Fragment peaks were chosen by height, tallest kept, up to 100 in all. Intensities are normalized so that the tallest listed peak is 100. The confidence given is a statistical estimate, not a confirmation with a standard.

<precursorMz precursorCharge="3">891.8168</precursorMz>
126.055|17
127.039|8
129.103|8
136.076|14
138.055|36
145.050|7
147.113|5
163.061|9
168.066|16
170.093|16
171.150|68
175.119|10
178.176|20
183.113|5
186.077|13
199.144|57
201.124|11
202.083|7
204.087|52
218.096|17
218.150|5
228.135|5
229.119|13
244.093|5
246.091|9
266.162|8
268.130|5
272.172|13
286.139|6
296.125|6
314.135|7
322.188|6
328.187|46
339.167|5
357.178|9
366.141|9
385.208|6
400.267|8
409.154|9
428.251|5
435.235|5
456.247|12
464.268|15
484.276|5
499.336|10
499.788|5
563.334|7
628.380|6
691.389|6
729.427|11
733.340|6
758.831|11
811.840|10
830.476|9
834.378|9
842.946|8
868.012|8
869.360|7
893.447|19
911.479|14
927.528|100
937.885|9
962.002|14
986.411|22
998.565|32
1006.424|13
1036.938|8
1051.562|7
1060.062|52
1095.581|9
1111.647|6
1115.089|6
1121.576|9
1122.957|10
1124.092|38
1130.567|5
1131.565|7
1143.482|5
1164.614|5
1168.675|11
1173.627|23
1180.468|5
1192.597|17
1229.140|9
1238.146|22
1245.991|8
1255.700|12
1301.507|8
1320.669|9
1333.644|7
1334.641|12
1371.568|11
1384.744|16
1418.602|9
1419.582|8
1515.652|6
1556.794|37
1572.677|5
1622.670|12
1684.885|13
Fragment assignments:
a2: 171.150
y1: 175.119
int VT-H2O: 183.113
b2: 199.144
int VT: 201.124
int VGA: 228.135
int VE: 229.119
int HK: 266.162
int EVG-H2O: 268.130
y2: 272.172
int EVG: 286.139
b3: 328.187
int EVGA: 357.178
int VEVG: 385.208
y3: 400.267
int PVTH: 435.235
y8^2: 464.268
b5: 484.276
y4: 499.336
y9^2: 499.788
int PVTHK: 563.334
y5: 628.380
y6: 729.427
y7: 830.476
y16^2: 842.946
y17^2: 911.479
y8: 927.528
y18^2: 962.002
y9: 998.565
y20^2: 1060.062
y21^2: 1095.581
y10: 1111.647
y22-H2O^2: 1115.089
y22^2: 1124.092
y23-H2O^2: 1164.614
y11: 1168.675
y23^2: 1173.627
y24-H2O^2: 1229.140
y24^2: 1238.146
y12: 1255.700
y13: 1384.744
y15: 1556.794
y16: 1684.885
Likeliest peptide: VVEVGAPVTHKGDESGLAPTTEVKPR (prob. 99%)
PTMs: none; Precursor error: +5.7 ppm; Intensity explained: 56%; Bonds covered: 22 of 25; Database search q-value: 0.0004; Termini: one end was not made by the enzyme

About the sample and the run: For digestion, trypsin was used. The fragmentation method was HCD, and the measurements were made on Orbitrap Fusion Lumos.